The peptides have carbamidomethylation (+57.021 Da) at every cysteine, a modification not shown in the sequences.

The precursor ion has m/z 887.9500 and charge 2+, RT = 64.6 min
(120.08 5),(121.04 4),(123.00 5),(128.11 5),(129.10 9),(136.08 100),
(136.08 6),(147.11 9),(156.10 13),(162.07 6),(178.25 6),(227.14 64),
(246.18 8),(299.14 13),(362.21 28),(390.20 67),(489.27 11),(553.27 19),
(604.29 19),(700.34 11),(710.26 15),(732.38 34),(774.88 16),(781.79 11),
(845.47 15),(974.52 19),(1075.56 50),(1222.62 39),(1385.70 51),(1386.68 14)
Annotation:
* 147.11 = y1+
* 246.18 = y2+
* 489.27 = y4+
* 604.29 = y5+
* 732.38 = y6+
* 845.47 = y7+
* 974.52 = y8+
* 1075.56 = y9+
* 1222.62 = y10+
* 1385.70 = y11+
* 774.88 = y12++
* 156.10 = b1+
* 227.14 = b2+
* 390.20 = b3+
* 553.27 = b4+
* 700.34 = b5+
* 129.10 = y1-H2O+
* 128.11 = a1+
* 362.21 = a3+
* 120.08 = imm. F
* 136.08 = imm. Y
First choice: (+42.01)-LAYYFTELKDDQVK
Estimated confidence: 99%
Competing matches: none in contention
Monoisotopic mass: 1773.8825 Da | Explained intensity: 88% | Bonds covered: 12 of 13 | Source protein: Hexokinase-1 (HK1, P19367) | Residues: 7-20 | Precursor neutral mass: 1773.885 Da | Order not fixed by the main ion series: D11-Q12

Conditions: In terms of species, the sample is from Homo sapiens. Precursors were fragmented using HCD.